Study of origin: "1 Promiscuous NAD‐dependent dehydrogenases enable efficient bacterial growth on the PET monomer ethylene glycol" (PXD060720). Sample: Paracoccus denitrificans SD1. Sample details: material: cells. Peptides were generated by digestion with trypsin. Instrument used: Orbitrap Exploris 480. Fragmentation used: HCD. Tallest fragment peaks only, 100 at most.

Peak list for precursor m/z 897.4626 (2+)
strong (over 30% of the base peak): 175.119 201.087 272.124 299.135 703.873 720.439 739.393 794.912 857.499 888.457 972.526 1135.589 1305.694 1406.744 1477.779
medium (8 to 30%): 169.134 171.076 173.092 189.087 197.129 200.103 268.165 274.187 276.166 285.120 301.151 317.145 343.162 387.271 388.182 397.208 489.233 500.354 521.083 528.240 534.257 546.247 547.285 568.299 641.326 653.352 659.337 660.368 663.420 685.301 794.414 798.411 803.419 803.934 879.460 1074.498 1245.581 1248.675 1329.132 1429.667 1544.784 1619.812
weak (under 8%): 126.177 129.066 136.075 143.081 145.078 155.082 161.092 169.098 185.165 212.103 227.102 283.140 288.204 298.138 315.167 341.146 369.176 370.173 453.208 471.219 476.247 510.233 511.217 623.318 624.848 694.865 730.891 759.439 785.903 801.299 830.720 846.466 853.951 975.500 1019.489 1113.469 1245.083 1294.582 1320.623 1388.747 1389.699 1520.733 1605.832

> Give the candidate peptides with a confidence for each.
1. STQATGLYDHGYLLVR | 0.99

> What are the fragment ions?
1135.589 y9, 1305.694 y11, 1406.744 y12, 857.499 y7, 972.526 y8, 1477.779 y13, 720.439 y6, 703.873 y12^2+, 794.912 y14-NH3^2+, 175.119 y1, 888.457 parent-H2O^2+, 739.393 y13^2+, 299.135 b3-H2O, 317.145 b3, 388.182 b4, 653.352 y11^2+, 1248.675 y10, 171.076 b2-H2O, 803.419 y14^2+, 173.092 internal-AT, 387.271 y3, 794.414 y14-H2O^2+, 500.354 y4, 274.187 y2, 200.103 internal-QA, 528.240 b6-H2O, 546.247 b6, 663.420 y5, 189.087 b2, 641.326 b7-H2O, 659.337 b7, 1619.812 b15, 301.151 internal-TQA, 489.233 b5, 568.299 y9^2+, 1294.582 b12, 161.092 a2, 853.951 y15^2+, 1520.733 b14, 694.865 y12-H2O^2+, 471.219 b5-H2O, 155.082 internal-AT-H2O, 136.075 imm(Y), 1605.832 y14, 1388.747 y12-H2O, 370.173 b4-H2O, 283.140 internal-TQA-H2O

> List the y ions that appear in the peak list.
y1, y2, y3, y4, y5, y6, y7, y8, y9, y10, y11, y12, y13, y14 and y15.

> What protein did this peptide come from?
Sarcosine oxidase, alpha subunit family (Pden_0515, A1AZD3), residues 240 to 255.